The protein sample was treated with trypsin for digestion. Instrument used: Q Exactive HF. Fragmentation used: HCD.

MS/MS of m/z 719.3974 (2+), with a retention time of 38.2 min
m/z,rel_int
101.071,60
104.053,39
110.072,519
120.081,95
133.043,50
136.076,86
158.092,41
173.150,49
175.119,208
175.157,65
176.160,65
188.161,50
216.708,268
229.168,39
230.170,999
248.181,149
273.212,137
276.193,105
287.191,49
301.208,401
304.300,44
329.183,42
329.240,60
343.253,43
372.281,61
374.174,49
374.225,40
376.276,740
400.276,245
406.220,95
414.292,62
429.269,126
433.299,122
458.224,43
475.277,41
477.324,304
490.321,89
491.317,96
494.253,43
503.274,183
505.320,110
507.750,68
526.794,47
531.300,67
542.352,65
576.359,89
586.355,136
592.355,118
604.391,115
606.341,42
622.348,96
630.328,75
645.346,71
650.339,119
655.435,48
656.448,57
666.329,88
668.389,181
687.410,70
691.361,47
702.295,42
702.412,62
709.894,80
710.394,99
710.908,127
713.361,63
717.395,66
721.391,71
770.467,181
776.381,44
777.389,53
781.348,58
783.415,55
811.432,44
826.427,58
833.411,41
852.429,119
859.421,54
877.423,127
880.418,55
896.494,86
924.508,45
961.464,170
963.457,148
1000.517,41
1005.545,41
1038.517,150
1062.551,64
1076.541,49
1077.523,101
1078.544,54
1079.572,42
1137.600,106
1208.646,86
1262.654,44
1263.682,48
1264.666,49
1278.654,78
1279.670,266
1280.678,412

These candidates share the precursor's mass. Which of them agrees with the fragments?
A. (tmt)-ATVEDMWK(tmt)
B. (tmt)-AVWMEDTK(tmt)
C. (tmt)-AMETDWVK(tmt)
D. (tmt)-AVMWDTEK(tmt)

B: (tmt)-AVWMEDTK(tmt). Matched b and y fragment ions: 3 for A, 11 for B, 4 for C and 8 for D.

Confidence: 99%
Annotation: y(1) = 376.276; y(2) = 477.324; y(3) = 592.355; y(4) = 721.391; y(5) = 852.429; y(6) = 1038.517; b(1) = 301.208; b(2) = 400.276; b(3) = 586.355; b(4) = 717.395; b(6) = 961.464; a(1) = 273.212; a(2) = 372.281; precursor-H2O++ = 710.394; immonium M = 104.053; intact tag = 230.170
Further peaks fit a co-eluting peptide: (tmt)-AQLLDYEK(tmt) [z=2] - b(2) = 429.269; y(2) = 505.320; b(3) = 542.352; b(4) = 655.435; b(5) = 770.467; y(5) = 896.494